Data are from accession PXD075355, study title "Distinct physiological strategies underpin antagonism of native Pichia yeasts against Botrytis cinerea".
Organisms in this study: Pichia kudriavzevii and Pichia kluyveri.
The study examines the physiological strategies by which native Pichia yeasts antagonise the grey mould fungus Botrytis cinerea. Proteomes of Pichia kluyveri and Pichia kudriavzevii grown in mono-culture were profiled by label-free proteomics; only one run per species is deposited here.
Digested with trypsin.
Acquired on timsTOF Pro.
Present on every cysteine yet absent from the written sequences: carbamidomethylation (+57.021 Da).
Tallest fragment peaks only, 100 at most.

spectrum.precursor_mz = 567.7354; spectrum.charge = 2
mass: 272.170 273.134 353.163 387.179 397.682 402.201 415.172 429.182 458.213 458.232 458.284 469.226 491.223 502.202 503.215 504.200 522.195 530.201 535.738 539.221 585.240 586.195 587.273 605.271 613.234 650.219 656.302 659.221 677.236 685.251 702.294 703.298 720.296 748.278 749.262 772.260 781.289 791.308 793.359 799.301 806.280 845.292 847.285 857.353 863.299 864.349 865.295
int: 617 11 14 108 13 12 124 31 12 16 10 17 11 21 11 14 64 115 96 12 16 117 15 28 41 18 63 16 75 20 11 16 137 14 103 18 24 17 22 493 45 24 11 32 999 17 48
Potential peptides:
1. GGYHDM[Oxidation]ADPR (prob. 0.99)
PTMs: oxidation on M6
Molecular formula: C46H67N15O17S
Theoretical neutral mass: 1133.4560 Da
Mass error: +0.2 ppm
Intensity explained: 82%
Protein match: Crh-like protein (DAPK24_041330, A0AAV5R867)
Species: Pichia kluyveri
Order taken from the database: G2-Y3, P9-R10
Annotated peaks:
  272.170 y(2)
  387.179 a(4)
  415.172 b(4)
  429.182 y(7) 2+
  458.232 y(4)
  502.202 y(8)-NH3 2+
  530.201 b(5)
  535.738 precursor-CH4SO 2+
  539.221 y(9) 2+
  605.271 y(5)
  613.234 b(6)-CH4SO
  656.302 y(6)-CH4SO
  659.221 b(6)-H2O
  677.236 b(6)
  702.294 y(6)-H2O
  720.296 y(6)
  748.278 b(7)
  793.359 y(7)-CH4SO
  799.301 b(8)-CH4SO
  845.292 b(8)-H2O
  857.353 y(7)
  863.299 b(8)